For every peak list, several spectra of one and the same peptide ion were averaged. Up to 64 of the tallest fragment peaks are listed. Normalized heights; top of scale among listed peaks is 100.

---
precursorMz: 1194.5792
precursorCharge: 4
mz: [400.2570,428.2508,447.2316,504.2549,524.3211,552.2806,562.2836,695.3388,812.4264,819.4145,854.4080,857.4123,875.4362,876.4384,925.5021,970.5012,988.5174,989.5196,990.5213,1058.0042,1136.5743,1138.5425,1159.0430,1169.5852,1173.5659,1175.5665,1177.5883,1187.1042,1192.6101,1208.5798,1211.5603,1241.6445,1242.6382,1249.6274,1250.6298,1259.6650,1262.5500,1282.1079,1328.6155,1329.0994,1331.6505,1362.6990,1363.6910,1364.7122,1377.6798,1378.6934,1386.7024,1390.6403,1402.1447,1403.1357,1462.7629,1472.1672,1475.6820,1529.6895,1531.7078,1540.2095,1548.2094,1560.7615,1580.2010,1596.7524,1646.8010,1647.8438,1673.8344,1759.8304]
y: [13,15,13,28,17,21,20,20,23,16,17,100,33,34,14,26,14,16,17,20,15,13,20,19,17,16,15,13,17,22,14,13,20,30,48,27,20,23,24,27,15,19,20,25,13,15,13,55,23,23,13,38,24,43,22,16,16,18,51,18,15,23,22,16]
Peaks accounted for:
* 562.2836 = y5+
* 812.4264 = y7+ +HI
* 925.5021 = y8+ +L
* 1058.0042 = y17++
* 1211.5603 = y19++ +FC[+57.0215]
* 1328.6155 = y21++ +SF
* 1402.1447 = y22++ +F
* 1475.6820 = y23++ +F
* 1540.2095 = y24++ +E
* 1596.7524 = y25++ +L
* 1259.6650 = b12+
* 1177.5883 = b21++
* 1673.8344 = b28++
* 1136.5743 = y10-NH3+
* 1531.7078 = y24-NH3++
* 1241.6445 = b12-H2O+
* 1242.6382 = b12-NH3+
* 1329.0994 = y21++ 13C
Peptide: QYTTLEKPVAGAPQVLEFFSFFC[+57.0215]PHC[+57.0215]YQFEEVLHISDNVK [90%]
Mods: carbamidomethylation on C23 and carbamidomethylation on C26
Elemental formula: C221H320N52O63S2
Bond coverage: 12 of 39
Protein: Thiol:disulfide interchange protein DsbA (dsbA, P0AEG4)
Residues: 27-66
Taxon: Escherichia coli

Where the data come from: Organism(s): Escherichia coli. Fragmented using HCD.